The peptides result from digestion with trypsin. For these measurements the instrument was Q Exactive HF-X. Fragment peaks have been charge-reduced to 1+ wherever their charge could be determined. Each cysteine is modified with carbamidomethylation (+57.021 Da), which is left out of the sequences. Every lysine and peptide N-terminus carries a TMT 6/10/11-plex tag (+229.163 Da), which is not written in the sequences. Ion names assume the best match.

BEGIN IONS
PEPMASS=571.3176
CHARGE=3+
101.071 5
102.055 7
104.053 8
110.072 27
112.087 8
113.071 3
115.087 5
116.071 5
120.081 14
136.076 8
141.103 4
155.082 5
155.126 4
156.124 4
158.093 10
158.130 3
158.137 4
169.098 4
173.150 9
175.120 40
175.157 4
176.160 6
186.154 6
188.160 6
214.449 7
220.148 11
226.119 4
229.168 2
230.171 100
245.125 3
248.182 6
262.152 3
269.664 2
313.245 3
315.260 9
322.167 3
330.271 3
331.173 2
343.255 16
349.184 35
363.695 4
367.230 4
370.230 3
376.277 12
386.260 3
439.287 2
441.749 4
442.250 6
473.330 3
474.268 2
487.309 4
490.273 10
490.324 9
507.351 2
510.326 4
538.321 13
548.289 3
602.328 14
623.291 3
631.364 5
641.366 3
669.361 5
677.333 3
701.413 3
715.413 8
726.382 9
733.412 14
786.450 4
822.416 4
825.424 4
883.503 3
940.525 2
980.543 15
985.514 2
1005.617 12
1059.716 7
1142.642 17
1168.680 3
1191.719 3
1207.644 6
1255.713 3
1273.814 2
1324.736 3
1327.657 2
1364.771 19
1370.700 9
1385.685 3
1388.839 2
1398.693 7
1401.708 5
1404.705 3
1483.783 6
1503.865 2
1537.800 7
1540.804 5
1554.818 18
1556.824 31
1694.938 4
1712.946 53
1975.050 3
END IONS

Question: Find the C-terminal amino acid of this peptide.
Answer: Arginine (R).

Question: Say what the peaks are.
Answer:
| m/z | ion |
|---|---|
| 230.171 | whole tag |
| 175.120 | y1 |
| 349.184 | y3 |
| 343.255 | b1 |
| 733.412 | b4 |
| 120.081 | F immonium |
| 158.093 | y1-NH3 |
| 490.273 | y7^2 |
| 490.324 | b2 |
| 315.260 | a1 |
| 112.087 | R-NH3 immonium |
| 631.364 | DTKG internal |
| 101.071 | Q immonium |
| 1191.719 | b6 |
| 245.125 | y2-NH3 |
| 262.152 | y2 |
| 331.173 | y3-H2O |

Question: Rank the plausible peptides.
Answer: LFQDTKGDSSR
How sure: 99%

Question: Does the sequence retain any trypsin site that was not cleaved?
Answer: 1, located after K6.

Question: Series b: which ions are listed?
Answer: b1, b2, b4 and b6.

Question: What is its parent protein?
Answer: Serine-protein kinase ATM (ATM, Q13315), residues 1096 to 1106.

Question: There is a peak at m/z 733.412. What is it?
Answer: The signal at m/z 733.412 is annotated b4: the first 4 residues (LFQD), charge 1+.